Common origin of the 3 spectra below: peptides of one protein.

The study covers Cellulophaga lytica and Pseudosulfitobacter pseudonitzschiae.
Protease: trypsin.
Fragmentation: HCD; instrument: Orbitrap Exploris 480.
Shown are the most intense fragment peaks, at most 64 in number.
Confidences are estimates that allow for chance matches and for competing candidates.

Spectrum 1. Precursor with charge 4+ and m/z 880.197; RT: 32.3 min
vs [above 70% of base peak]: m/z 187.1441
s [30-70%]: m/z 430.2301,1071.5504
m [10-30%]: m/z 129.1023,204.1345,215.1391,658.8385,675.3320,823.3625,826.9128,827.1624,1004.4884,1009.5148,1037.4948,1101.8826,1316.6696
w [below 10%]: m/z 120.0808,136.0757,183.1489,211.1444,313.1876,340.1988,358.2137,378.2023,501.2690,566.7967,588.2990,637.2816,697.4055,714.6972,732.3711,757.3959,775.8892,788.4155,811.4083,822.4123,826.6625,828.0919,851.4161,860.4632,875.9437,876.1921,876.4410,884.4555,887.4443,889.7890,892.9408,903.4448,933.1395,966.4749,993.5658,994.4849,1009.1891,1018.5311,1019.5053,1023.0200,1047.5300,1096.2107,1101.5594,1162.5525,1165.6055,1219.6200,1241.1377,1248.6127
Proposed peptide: TIYDTKEWPNKPLFYASFPSKTDISSAPEGK
Chance of being right: 99%
Labelled peaks: F immonium (120.0808), y1-H2O (129.1023), Y immonium (136.0757), internal-PL-CO (183.1489), a2 (187.1441), y2 (204.1345), internal-PL (211.1444), b2 (215.1391), internal-PSK (313.1876), internal-PNK (340.1988), internal-PLF (358.2137), b3 (378.2023), y4 (430.2301), y5 (501.2690), y11^2+ (566.7967), y6 (588.2990), y13^2+ (658.8385), y7 (675.3320), internal-PNKPLF (697.4055), y20^3+ (714.6972), y14^2+ (732.3711), y21^3+ (757.3959), y15^2+ (775.8892), y8 (788.4155), y16^2+ (811.4083), y29^4+ (826.6625), y29^4+ isotope (826.9128), y29^4+ 2nd isotope (827.1624), b7 (851.4161), precursor-NH3^4+ (875.9437), precursor-NH3^4+ isotope (876.1921), precursor-NH3^4+ 2nd isotope (876.4410), y24^3+ (889.7890), y17^2+ (892.9408), y9 (903.4448), y18^2+ (966.4749), y10 (1004.4884), y27^3+ (1009.1891), y27^3+ isotope (1009.5148), b17-NH3^2+ (1019.5053), y19^2+ (1023.0200), b8 (1037.4948), y28^3+ (1047.5300), y20^2+ (1071.5504), b18^2+ (1101.5594), y29^3+ (1101.8826), y12 (1219.6200), y23^2+ (1241.1377), y13 (1316.6696)

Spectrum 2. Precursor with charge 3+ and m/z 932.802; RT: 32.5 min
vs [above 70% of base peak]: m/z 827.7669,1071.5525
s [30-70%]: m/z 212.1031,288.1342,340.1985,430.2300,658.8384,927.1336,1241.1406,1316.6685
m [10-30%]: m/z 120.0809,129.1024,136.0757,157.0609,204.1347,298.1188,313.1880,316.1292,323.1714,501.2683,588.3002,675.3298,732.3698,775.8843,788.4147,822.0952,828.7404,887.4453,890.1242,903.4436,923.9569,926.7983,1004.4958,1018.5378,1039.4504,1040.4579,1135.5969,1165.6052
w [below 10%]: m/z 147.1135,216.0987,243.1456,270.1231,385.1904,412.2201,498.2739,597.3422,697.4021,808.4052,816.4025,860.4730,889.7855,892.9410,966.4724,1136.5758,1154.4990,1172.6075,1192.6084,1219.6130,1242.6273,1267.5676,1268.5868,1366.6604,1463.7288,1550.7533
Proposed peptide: EWPNKPLFYASFPSKTDISSAPEGK
Chance of being right: 99%
Labelled peaks: F immonium (120.0809), y1-H2O (129.1024), Y immonium (136.0757), y1 (147.1135), y2 (204.1347), internal-PN (212.1031), internal-NK (243.1456), a2 (288.1342), b2-H2O (298.1188), internal-PSK (313.1880), b2 (316.1292), internal-PNK (340.1985), a3 (385.1904), y4-H2O (412.2201), y4 (430.2300), y5 (501.2683), y6 (588.3002), y13^2+ (658.8384), y7 (675.3298), internal-PNKPLF (697.4021), y14^2+ (732.3698), y15^2+ (775.8843), y8 (788.4147), y24^3+ (889.7855), y24^3+ isotope (890.1242), y17^2+ (892.9410), y9 (903.4436), precursor-H2O^3+ (926.7983), precursor-NH3^3+ (927.1336), y18^2+ (966.4724), y10 (1004.4958), y20^2+ (1071.5525), y21^2+ (1135.5969), y22^2+ (1192.6084), y12 (1219.6130), y23^2+ (1241.1406), y13 (1316.6685), y14 (1463.7288), y15 (1550.7533)

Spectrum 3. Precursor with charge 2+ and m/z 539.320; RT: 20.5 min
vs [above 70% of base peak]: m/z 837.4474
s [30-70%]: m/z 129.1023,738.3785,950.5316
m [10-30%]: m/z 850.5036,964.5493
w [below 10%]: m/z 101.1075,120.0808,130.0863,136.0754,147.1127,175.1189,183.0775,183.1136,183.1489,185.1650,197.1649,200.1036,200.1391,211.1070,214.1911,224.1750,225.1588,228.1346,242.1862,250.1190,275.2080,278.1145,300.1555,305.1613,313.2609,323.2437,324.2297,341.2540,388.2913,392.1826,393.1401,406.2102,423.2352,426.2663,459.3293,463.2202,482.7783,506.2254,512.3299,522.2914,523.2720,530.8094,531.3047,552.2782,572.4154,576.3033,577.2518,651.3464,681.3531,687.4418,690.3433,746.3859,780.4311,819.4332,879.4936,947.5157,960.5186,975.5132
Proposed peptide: INYDIAIKK
Chance of being right: 99%
Labelled peaks: K immonium (101.1075), y1-H2O (129.1023), y1-NH3 (130.0863), Y immonium (136.0754), y1 (147.1127), a2 (200.1391), b2-NH3 (211.1070), b2 (228.1346), y2 (275.2080), y3 (388.2913), y4 (459.3293), y8^2+ (482.7783), b4 (506.2254), precursor-NH3^2+ (530.8094), y5 (572.4154), y6 (687.4418), b6 (690.3433), y7 (850.5036), y8-NH3 (947.5157), y8 (964.5493)

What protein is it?
Phytoene desaturase (Celly_0458, F0R9H1, Cellulophaga lytica).

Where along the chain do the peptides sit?
INYDIAIKK (130-138), TIYDTKEWPNKPLFYASFPSKTDISSAPEGK (334-364), EWPNKPLFYASFPSKTDISSAPEGK (340-364).

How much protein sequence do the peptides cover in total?
Residue count: 40 covered of 486 total (8%).